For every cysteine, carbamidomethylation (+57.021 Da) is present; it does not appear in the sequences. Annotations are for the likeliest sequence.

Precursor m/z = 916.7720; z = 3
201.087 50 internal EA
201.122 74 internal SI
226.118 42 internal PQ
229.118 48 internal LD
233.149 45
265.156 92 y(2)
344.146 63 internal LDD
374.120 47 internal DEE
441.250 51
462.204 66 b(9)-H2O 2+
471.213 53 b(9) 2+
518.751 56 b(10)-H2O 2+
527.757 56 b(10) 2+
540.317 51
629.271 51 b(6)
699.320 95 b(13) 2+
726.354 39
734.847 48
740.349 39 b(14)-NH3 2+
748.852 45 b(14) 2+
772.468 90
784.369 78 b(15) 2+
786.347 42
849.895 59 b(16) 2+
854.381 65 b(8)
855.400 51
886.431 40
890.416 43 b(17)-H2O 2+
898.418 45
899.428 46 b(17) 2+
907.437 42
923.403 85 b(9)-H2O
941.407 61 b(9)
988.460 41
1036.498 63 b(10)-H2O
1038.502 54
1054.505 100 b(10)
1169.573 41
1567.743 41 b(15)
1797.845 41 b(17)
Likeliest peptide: VM[Oxidation]AHSSPQSILDDVAMVLDEEAEVF, 0.85
Modifications: oxidation on M2 | Molecular formula: C118H186N28O43S2 | Cleavages seen: 10 of 24 | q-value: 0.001 | Neutral mass: 2747.294 Da | Specificity: one end was not made by the enzyme | Residues the ladder does not order: V1-S6, P7-Q8, L11-D13, L18-E23, V24-F25

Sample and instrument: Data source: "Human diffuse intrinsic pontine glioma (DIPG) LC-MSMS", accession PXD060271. Species of origin: Homo sapiens. The sample: material: cells; extract: anti-Flag immunoprecipitation. The digestion used trypsin. Setup: Q Exactive HF, HCD.